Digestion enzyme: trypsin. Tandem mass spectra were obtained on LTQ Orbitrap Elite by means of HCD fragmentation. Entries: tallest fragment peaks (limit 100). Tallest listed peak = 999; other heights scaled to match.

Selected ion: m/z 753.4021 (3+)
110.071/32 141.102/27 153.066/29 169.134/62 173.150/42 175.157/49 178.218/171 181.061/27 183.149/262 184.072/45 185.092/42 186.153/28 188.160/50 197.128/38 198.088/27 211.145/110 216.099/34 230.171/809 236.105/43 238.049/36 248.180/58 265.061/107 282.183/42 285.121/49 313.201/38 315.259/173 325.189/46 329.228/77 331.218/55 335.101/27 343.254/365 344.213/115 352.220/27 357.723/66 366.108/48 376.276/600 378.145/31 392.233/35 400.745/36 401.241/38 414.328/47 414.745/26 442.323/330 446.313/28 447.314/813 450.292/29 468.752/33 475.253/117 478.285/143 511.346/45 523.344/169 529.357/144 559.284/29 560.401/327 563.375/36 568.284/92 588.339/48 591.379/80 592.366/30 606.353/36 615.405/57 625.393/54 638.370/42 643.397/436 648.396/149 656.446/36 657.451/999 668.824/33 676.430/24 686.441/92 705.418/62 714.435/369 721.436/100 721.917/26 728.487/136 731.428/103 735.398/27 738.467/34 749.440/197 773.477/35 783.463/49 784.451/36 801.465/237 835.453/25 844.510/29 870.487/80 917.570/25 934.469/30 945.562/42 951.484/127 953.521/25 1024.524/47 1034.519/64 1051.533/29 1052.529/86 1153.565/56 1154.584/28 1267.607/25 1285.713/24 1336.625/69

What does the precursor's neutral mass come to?
That works out to 2257.184 Da: (m/z − 1.00728) × 3.

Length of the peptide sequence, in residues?
It has 16 residues.

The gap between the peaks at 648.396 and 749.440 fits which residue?
For a gap of 101.044, the match is threonine (T), with residue mass 101.048.

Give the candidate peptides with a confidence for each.
(tmt)-TFIGTPVQATNM(ox)NDFK(tmt)
Match probability: 99%

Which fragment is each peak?
230.171: cleaved tag; 331.218: b1; 376.276: y1; 450.292: a2; 478.285: b2; 523.344: y2; 563.375: a3; 591.379: b3; 638.370: y3; 648.396: b4; 731.428: b5-18; 735.398: y4-17; 749.440: b5; 835.453: y5-64; 917.570: a7; 945.562: b7

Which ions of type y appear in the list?
y1, y2 and y3.